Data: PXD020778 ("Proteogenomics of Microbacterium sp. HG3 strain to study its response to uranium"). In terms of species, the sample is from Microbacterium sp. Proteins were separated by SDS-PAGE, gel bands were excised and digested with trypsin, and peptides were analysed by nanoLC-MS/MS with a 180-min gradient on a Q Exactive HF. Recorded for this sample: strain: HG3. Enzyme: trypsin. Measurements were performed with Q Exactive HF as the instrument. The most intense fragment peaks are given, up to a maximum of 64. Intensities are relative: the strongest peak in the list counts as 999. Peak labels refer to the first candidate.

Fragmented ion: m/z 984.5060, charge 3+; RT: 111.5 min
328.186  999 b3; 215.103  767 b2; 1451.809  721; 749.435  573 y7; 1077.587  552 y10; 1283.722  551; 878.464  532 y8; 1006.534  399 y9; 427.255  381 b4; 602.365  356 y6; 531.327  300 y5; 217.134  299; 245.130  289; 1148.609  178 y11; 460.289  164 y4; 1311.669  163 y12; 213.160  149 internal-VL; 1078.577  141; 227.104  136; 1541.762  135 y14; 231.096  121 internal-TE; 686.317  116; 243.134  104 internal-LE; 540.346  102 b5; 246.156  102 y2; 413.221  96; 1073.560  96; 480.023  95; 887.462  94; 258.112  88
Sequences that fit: {"DVLVLELEEQNKTEYAAQEFAATLAR": "99%"}
PTMs: none
Chemical formula: C130H207N33O45
Calculated mass: 2950.4924 Da
Bond coverage: 15 of 25
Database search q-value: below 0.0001
Neutral mass: 2950.496 Da
Residues whose order the peaks leave open: D1-V2, E6-K12, T13-E14, T23-L24, A25-R26